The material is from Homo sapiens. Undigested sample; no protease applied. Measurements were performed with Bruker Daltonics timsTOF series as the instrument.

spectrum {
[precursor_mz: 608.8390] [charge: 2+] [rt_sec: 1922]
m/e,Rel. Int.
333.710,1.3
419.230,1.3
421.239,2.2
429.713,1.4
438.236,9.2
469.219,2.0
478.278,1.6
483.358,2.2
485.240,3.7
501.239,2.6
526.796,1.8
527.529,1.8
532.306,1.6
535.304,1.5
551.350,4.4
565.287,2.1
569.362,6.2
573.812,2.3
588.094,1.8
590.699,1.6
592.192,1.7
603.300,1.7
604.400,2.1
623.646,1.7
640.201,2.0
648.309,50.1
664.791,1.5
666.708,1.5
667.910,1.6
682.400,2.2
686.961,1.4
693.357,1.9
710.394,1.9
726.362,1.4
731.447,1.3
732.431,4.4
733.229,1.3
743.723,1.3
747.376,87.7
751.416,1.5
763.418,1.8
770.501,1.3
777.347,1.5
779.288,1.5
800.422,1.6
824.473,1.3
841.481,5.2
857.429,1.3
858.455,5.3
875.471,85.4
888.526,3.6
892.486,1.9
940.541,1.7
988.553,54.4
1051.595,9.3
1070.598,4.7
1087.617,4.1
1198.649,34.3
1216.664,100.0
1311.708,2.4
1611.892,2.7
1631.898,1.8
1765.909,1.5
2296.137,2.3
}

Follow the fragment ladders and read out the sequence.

Precursor: m/z 608.8390; charge: 2+; neutral mass: 1215.663 Da.

The y series is read from the C-terminus and starts from water plus a proton (19.018):
y(n) 485.240: +466.222 = residues left unassigned
y(n) 648.309: +163.069 = Y
y(n) 747.376: +99.067 = V
y(n) 875.471: +128.095 = K
y(n) 988.553: +113.082 = L/I
y(n) 1087.617: +99.064 = V
Taking the last y ion from MH+ leaves 129.05 = E

With a proton (1.007) as the starting point, the b ladder from the N-terminus reads:
b(n) 569.362: +568.355 = residues left unassigned
b(n) 732.431: +163.069 = Y
b(n) 888.526: +156.095 = R
b(n) 1051.595: +163.069 = Y
Beyond the last b ion, up to the whole peptide (MH+, less water): 147.07 = F

The spectrum matches EVIKVYRYF, whose calculated mass is 1215.665 Da. Telling L from I takes more than these masses.

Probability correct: 0.99
Marked peaks: 1216.66 prec; 747.38 y5; 875.47 y6; 988.55 y7; 648.31 y4; 1051.60 b8; 438.24 y6(2+); 569.36 b5; 858.46 y6-NH3; 1070.60 y8-NH3; 551.35 b5-H2O; 732.43 b6; 1087.62 y8; 485.24 y3; 888.53 b7; 419.23 internal-VYR